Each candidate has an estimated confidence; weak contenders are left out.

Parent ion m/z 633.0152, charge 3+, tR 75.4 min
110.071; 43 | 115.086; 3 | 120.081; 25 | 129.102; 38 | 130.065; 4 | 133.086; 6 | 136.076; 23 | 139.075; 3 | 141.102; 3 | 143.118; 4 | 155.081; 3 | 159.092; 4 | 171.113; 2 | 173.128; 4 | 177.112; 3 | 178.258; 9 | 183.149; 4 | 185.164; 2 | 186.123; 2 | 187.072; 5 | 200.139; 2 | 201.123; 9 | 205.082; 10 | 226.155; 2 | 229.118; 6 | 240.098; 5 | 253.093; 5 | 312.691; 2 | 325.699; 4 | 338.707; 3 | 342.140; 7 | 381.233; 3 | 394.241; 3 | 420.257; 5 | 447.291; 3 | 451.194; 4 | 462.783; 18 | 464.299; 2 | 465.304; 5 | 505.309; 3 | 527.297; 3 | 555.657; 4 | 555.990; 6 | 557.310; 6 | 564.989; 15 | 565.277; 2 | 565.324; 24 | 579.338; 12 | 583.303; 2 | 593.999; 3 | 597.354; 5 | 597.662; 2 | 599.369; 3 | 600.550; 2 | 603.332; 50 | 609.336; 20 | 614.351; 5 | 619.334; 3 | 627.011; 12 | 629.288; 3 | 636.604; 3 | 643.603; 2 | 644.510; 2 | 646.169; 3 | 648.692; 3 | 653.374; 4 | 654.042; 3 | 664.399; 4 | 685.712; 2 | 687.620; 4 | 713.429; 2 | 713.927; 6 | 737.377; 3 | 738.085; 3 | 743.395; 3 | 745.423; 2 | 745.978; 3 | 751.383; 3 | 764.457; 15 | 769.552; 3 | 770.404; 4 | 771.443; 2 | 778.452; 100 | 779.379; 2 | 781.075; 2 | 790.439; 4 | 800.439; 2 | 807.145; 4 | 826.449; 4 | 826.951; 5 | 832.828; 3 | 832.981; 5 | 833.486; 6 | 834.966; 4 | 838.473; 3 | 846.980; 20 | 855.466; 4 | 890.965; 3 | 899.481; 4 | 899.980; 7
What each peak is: 110.071 = H immonium, 136.076 = Y immonium, 187.072 = y2-H2O+, 201.123 = a2+, 205.082 = y2+, 229.118 = b2+, 342.140 = y3+, 565.324 = b9++, 627.011 = precursor-H2O+++, 713.927 = b12++, 778.452 = b13++, 826.449 = y14-NH3++, 826.951 = y14-NH3++ isotope, 834.966 = y14++, 838.473 = b14-NH3++, 846.980 = b14++, 890.965 = y15-NH3++, 899.481 = y15++, 899.980 = y15++ isotope
Putative peptide: VEYIRALQRLLAEHDA
Reliability: 0.90
Modified residues: none
Chemical formula: C84H137N25O25
Mass error: +1.1 ppm
Matched intensity: 41%
Cleavages seen: 6 of 15
Taxon: Homo sapiens
Neutral mass: 1896.024 Da

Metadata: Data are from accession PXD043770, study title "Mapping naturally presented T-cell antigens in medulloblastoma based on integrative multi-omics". Source species: Homo sapiens. Sample conditions: material: brain tumor tissue; clinical group: medulloblastoma; extract: HLA class II immunoprecipitation (Tü39 and L243). Keep in mind that nobody digested this sample with a protease before measuring it. Fragmentation by HCD; spectra measured on Orbitrap Fusion Lumos.